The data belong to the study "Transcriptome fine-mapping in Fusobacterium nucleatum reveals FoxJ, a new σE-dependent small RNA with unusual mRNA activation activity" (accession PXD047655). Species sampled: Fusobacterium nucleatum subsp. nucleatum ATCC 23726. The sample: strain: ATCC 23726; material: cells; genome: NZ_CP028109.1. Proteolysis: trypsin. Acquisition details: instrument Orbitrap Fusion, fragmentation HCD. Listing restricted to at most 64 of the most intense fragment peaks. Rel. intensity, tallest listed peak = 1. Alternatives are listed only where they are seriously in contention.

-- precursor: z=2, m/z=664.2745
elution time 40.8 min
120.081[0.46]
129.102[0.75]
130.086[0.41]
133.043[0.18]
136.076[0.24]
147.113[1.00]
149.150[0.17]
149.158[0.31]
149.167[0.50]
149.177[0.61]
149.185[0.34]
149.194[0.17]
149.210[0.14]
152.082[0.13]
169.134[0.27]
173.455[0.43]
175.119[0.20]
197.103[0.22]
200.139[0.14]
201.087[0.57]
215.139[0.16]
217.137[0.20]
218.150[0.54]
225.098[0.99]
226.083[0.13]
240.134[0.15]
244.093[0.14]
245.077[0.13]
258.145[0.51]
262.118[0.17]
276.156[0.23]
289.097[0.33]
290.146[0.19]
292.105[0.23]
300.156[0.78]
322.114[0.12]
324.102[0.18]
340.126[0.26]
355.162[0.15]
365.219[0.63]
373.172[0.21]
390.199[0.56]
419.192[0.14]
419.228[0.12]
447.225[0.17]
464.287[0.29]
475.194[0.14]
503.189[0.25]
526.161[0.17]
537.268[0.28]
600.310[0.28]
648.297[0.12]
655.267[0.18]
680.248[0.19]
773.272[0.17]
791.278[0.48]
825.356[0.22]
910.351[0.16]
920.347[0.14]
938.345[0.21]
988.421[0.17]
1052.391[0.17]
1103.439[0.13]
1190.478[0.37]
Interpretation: HSDYC(cam)QFNEK
Conf.: very strong
Modifications: carbamidomethylation on C5; Calculated mass: 1326.5299 Da; Precursor mass error: +3.4 ppm; Cleavages seen: 8 of 9; Residues whose order the peaks leave open: C5-Q6
Interpreted peaks:
mz,ion
147.113,y1
276.156,y2
390.199,y3
537.268,y4
825.356,y6
988.421,y7
1103.439,y8
1190.478,y9
225.098,b2
340.126,b3
503.189,b4
791.278,b6
938.345,b7
1052.391,b8
129.102,y1-H2O
130.086,y1-NH3
258.145,y2-H2O
373.172,y3-NH3
648.297,y5-NH3
322.114,b3-H2O
773.272,b6-H2O
197.103,a2
475.194,a4
910.351,a7
655.267,precursor-H2O^2
226.083,NE-H2O internal
244.093,NE internal
262.118,FN internal
289.097,C(cam)Q internal
324.102,YC(cam) internal
526.161,SDYC(cam) internal
120.081,F immonium
133.043,C(cam) immonium
136.076,Y immonium